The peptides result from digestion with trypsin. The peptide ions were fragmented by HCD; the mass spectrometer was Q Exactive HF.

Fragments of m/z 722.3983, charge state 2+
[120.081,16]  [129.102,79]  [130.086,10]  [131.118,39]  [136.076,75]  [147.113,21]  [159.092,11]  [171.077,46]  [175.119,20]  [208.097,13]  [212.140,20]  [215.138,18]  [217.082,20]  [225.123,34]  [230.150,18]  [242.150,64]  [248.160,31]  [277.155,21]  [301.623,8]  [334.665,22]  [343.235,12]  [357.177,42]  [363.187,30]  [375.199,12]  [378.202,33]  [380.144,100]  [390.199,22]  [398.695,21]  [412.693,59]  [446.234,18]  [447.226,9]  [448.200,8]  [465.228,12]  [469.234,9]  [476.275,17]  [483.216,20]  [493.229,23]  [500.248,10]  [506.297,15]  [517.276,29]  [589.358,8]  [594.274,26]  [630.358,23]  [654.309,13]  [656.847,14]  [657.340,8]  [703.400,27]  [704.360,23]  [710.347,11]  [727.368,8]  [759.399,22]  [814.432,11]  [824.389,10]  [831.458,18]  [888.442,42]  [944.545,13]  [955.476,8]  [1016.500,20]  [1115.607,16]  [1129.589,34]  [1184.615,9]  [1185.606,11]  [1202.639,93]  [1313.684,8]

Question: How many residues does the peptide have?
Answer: Length: 13 residues.

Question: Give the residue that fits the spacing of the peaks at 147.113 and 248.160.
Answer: The residue matching the gap of 101.047 is threonine (T), residue mass 101.048.

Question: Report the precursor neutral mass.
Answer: 1442.782 Da; that is (m/z − 1.00728) times 2.

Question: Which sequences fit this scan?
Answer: IQSGNLQNLIDTK
Estimated confidence: 99%

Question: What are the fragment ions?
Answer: {"y1-18": 129.10, "y1-17": 130.09, "y1": 147.11, "b2-17": 225.12, "y2-18": 230.15, "b2": 242.15, "y2": 248.16, "y3": 363.19, "y4": 476.28, "b5-17": 483.22, "b5": 500.25, "y5": 589.36, "y12-18^2": 656.85, "y12-17^2": 657.34, "y6": 703.40, "y7-17": 814.43, "y7": 831.46, "y8": 944.55, "y10": 1115.61, "y11-18": 1184.62, "y11-17": 1185.61, "y11": 1202.64, "y12-17": 1313.68}

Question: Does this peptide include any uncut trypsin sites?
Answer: None were missed.